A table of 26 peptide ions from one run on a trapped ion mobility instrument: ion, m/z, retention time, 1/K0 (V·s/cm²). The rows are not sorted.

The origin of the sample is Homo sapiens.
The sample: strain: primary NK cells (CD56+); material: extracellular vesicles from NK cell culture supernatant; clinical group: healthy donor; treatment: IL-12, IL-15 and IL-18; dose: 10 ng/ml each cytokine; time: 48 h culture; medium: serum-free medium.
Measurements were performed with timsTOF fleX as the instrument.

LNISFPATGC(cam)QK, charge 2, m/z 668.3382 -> 1/K0 0.943, RT 26.7 min
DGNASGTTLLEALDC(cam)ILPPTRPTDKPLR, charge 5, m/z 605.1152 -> 1/K0 0.873, RT 52.6 min
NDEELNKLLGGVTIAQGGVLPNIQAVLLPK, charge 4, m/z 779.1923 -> 1/K0 1.058, RT 59.1 min
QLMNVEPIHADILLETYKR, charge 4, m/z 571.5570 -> 1/K0 0.862, RT 37.3 min
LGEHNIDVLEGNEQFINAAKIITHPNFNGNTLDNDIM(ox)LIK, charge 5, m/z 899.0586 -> 1/K0 1.128, RT 52.6 min
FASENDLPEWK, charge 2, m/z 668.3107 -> 1/K0 0.929, RT 26.8 min
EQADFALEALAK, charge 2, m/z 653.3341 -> 1/K0 0.958, RT 32.1 min
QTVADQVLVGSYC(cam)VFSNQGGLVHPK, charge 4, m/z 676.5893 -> 1/K0 0.925, RT 42.0 min
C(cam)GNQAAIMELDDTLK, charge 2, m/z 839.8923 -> 1/K0 1.089, RT 32.3 min
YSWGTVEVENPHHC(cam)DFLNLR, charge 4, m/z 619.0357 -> 1/K0 0.899, RT 32.6 min
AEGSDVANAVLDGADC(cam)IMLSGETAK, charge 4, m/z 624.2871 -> 1/K0 0.895, RT 49.1 min
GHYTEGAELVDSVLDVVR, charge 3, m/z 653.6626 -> 1/K0 0.954, RT 46.5 min
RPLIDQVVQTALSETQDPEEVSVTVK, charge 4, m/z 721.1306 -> 1/K0 0.936, RT 50.2 min
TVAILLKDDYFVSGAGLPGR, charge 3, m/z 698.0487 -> 1/K0 0.998, RT 42.0 min
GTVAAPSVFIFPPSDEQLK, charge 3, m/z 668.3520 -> 1/K0 0.981, RT 46.9 min
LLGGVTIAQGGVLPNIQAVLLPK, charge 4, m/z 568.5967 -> 1/K0 0.889, RT 58.0 min
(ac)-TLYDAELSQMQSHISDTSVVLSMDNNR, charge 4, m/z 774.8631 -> 1/K0 1.015, RT 30.0 min
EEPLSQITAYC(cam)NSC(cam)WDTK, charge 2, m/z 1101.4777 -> 1/K0 1.208, RT 34.6 min
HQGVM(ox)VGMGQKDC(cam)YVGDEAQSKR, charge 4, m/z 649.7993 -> 1/K0 0.900, RT 8.8 min
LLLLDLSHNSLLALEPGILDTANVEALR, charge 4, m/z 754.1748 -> 1/K0 1.004, RT 61.2 min
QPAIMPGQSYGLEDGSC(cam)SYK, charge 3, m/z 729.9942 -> 1/K0 0.998, RT 27.5 min
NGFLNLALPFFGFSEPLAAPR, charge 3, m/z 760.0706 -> 1/K0 1.023, RT 64.8 min
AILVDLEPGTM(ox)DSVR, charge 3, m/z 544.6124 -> 1/K0 0.860, RT 32.0 min
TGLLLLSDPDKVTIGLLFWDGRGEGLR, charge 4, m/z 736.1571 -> 1/K0 1.010, RT 57.7 min
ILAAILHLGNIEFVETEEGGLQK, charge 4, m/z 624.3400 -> 1/K0 0.926, RT 51.0 min
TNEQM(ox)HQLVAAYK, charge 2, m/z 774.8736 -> 1/K0 1.013, RT 10.6 min